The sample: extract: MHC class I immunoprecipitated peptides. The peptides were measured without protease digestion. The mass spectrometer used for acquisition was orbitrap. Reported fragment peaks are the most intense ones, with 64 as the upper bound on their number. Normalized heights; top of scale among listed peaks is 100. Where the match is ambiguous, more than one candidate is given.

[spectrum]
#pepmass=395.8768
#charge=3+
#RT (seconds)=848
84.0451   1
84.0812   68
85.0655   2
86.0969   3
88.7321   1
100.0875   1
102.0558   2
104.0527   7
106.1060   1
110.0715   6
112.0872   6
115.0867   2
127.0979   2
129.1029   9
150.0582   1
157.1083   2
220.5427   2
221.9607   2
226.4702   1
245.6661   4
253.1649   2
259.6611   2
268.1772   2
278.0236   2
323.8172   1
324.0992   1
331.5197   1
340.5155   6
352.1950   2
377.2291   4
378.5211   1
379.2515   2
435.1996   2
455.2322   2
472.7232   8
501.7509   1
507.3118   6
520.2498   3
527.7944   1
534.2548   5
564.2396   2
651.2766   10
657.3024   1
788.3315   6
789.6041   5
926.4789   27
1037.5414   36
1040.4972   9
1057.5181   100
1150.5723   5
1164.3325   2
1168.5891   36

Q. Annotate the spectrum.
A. 150.0582 (y1 +M), 435.1996 (y3 +RE), 564.2396 (y4 +E), 651.2766 (y5 +S), 788.3315 (y6 +H), 472.7232 (y7²⁺ +R), 1057.5181 (y8 +L), 268.1772 (b4²⁺), 1040.4972 (y8-NH3), 520.2498 (y8-H2O²⁺), 259.6611 (b4-NH3²⁺), 84.0451 (E-H2O immonium), 84.0812 (K-NH3 immonium), 86.0969 (L/I immonium), 102.0558 (E immonium), 104.0527 (M immonium), 110.0715 (H immonium), 112.0872 (R-NH3 immonium)

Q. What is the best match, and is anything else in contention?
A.
  KLRHSEREM: firm

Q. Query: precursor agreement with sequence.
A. By calculation the m/z is 395.8768, which means an error of +0.1 ppm.

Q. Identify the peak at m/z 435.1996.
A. You are looking at y3 at m/z 435.1996, which corresponds to the last 3 residues (REM), charge 1+.

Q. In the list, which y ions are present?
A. y1, y3, y4, y5, y6, y7 and y8.